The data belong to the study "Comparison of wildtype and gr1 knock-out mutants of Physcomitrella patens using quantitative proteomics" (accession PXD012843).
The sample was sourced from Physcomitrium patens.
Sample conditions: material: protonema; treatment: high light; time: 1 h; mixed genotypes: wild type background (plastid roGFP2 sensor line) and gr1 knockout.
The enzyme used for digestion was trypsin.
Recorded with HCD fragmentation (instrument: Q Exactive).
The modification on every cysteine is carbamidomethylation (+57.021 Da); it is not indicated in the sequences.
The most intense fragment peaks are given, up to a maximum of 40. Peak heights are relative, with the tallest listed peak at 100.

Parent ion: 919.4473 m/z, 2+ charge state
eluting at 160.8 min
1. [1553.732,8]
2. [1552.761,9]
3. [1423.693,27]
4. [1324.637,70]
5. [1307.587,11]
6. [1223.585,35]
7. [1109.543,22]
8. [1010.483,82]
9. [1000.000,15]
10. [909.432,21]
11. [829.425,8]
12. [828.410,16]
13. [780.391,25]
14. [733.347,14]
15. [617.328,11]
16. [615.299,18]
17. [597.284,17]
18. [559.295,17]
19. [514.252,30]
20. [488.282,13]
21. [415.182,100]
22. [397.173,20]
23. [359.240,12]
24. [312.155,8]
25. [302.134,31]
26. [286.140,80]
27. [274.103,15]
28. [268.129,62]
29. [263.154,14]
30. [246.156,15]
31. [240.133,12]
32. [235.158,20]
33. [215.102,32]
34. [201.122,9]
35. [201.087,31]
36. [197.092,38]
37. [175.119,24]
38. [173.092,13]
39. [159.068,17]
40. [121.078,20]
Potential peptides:
  (ac)-ATAEVTNVTEYEELAR (very strong, 99%)
PTMs: acetylation on the N-terminus | Theoretical neutral mass: 1836.8741 Da | Mass error: +3.2 ppm | Cleavages seen: 14 of 15 | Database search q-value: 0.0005 | Protein match: (S)-2-hydroxy-acid oxidase (LOC112275230, A9RJ44)
Ions assigned:
mz,ion
173.092,int TA
175.119,y1
197.092,b2-18
201.087,int AE
201.122,int VT
215.102,b2
246.156,y2
268.129,b3-18
286.140,b3
302.134,int TAE
359.240,y3
397.173,b4-18
415.182,b4
488.282,y4
514.252,b5
597.284,b6-18
615.299,b6
617.328,y5
780.391,y6
828.410,b8
909.432,y7
1010.483,y8
1109.543,y9
1223.585,y10
1324.637,y11
1423.693,y12
1552.761,y13